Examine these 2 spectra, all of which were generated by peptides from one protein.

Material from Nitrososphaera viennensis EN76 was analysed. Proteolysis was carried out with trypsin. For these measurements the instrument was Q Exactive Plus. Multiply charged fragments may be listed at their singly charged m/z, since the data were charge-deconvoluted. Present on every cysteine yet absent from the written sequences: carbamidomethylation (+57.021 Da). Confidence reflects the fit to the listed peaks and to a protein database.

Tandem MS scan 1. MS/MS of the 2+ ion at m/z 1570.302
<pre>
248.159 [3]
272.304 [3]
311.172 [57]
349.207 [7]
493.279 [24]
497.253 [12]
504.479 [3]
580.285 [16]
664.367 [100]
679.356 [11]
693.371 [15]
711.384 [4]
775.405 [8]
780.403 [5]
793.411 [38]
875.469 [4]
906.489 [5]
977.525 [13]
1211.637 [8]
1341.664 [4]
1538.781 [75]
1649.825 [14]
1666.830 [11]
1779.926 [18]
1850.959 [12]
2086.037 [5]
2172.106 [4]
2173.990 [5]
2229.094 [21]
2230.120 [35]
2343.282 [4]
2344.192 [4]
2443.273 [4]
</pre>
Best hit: SIPNVWTIGSSFALQPTEAYAIEPFATTK (0.99)
What each peak is: {"y2+": 248.159, "y3+": 349.207, "y6+": 664.367, "y7+": 793.411, "y8+": 906.489, "y9+": 977.525, "y11+": 1211.637, "y14+": 1538.781, "y15+": 1666.830, "y16+": 1779.926, "y17+": 1850.959, "y20+": 2172.106, "y21+": 2229.094, "y23+": 2443.273, "y7-H2O+": 775.405, "y15-NH3+": 1649.825, "b5-H2O+": 493.279, "b6-H2O+": 679.356, "b7-H2O+": 780.403, "int(PNV)": 311.172, "int(PNVW)": 497.253, "int(PNVWTI)": 711.384}

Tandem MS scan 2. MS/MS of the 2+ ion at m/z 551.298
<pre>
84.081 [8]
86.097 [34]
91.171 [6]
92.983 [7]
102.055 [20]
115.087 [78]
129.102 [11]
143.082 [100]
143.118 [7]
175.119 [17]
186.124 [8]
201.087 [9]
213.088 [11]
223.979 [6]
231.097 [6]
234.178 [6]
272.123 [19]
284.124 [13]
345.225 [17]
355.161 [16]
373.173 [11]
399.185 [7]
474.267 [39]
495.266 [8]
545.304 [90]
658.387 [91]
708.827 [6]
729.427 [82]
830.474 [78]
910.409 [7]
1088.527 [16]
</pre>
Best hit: AAETALAEAVR (0.99)
What each peak is: {"y1+": 175.119, "y3+": 345.225, "y4+": 474.267, "y5+": 545.304, "y6+": 658.387, "y7+": 729.427, "y8+": 830.474, "b2+": 143.082, "b3+": 272.123, "b4+": 373.173, "b4-H2O+": 355.161, "a2+": 115.087, "int(AE)": 201.087, "int(ET-H2O)": 213.088, "int(ET)": 231.097, "Imm-L/I": 86.097, "Imm-E": 102.055}

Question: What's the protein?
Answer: Methionine aminopeptidase (map, A0A060HI78).

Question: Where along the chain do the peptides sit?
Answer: AAETALAEAVR (110-120), SIPNVWTIGSSFALQPTEAYAIEPFATTK (165-193).

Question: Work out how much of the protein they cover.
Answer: 13%, that is 40 of 298 residues.